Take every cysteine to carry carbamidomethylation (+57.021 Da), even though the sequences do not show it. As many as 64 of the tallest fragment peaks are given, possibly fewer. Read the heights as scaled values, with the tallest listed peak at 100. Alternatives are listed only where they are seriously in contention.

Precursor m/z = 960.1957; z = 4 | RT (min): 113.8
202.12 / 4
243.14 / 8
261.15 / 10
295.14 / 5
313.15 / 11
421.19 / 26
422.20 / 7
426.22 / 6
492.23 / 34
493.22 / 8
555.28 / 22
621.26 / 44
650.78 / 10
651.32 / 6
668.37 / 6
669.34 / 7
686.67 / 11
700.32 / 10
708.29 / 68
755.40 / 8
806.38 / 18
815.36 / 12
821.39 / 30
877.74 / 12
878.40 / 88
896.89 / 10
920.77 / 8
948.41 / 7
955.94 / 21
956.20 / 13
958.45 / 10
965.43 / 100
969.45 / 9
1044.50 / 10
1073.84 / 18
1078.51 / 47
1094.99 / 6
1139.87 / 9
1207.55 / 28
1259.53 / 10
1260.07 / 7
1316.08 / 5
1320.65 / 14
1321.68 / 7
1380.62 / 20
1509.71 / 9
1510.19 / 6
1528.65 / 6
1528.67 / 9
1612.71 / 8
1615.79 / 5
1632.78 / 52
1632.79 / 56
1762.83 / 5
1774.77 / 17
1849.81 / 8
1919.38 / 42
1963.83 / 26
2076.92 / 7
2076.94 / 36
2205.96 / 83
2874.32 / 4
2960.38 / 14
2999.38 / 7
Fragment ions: {"261.15": "y2", "421.19": "y3", "492.23": "y4", "621.26": "y5", "708.29": "y6", "821.39": "y7", "878.40": "y8", "965.43": "y9", "1078.51": "y10", "1207.55": "y11", "1320.65": "y12", "1632.79": "y15", "669.34": "b6", "806.38": "b7", "969.45": "b8", "650.78": "b11^2+", "700.32": "b12^2+", "1528.67": "b13", "815.36": "b14^2+", "896.89": "b15^2+", "1849.81": "b16", "1963.83": "b17", "2076.92": "b18", "2205.96": "b19", "1316.08": "b23^2+", "877.74": "b23^3+", "1380.62": "b24^2+", "920.77": "b24^3+", "958.45": "b25^3+", "2960.38": "b26", "1139.87": "b31^3+", "948.41": "y9-NH3", "1615.79": "y15-NH3", "651.32": "b6-H2O", "1612.71": "b14-NH3", "1774.77": "b15-H2O", "1094.99": "b19-NH3^2+", "2999.38": "b27-H2O", "955.94": "parent-NH3^4+", "1919.38": "parent^2+", "313.15": "internal-PSQ", "555.28": "internal-PSQLE", "956.20": "parent-NH3^4+ 13C"}
Best hit: RPASEQHYSDEVETYGNLEPSQLELSGLSEACNK (0.99)
PTMs: only the fixed ones | Chemical formula: C161H249N45O62S | Theoretical neutral mass: 3836.7435 Da | Precursor mass error: +2.6 ppm | Intensity explained: 81% | Cleavages seen: 23 of 33 | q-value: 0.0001 | Precursor neutral mass: 3836.754 Da

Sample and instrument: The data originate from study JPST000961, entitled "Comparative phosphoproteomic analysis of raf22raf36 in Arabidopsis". Sample: Arabidopsis thaliana. The proteins were cleaved with trypsin. Mass spectrometer: TripleTOF 5600.